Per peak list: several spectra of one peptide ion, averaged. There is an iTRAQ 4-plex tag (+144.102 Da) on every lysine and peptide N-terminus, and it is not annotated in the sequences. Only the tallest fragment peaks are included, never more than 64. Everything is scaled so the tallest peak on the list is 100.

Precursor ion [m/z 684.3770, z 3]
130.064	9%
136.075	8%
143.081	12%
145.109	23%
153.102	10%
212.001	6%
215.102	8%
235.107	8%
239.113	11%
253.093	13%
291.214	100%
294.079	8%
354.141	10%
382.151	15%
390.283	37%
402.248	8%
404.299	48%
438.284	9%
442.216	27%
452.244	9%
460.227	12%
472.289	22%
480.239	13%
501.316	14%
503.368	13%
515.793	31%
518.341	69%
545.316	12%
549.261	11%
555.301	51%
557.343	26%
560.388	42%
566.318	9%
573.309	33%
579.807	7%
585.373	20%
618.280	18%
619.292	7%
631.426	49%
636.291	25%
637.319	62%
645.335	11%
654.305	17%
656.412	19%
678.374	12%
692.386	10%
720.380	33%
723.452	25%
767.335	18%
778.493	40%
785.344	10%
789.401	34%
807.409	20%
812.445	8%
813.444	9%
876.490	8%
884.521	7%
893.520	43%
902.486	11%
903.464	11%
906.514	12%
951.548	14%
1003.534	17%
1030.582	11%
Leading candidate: NNSLFSITHDFINLK (prob. 0.99)
PTMs: only the fixed ones | Calculated mass: 2050.1091 Da | Explained intensity: 63%
Fragment ions: intact tag = 145.109, int FS = 235.107, int TH = 239.113, int HD = 253.093, y1+ = 291.214, int THD = 354.141, y2+ = 404.299, b3-H2O+ = 442.216, b3+ = 460.227, y3-NH3+ = 501.316, y7++ = 515.793, y3+ = 518.341, a4+ = 545.316, b4-H2O+ = 555.301, y8++ = 566.318, b4+ = 573.309, b9++ = 579.807, y4+ = 631.426, b10++ = 637.319, p-H2O+++ = 678.374, a5+ = 692.386, b5+ = 720.380, y5+ = 778.493, b6-H2O+ = 789.401, b6+ = 807.409, y6-NH3+ = 876.490, y6+ = 893.520, b7-H2O+ = 902.486, b7-NH3+ = 903.464, b8-H2O+ = 1003.534, y7+ = 1030.582

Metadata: Taxon: Plasmodium falciparum. Method used for fragmentation: HCD.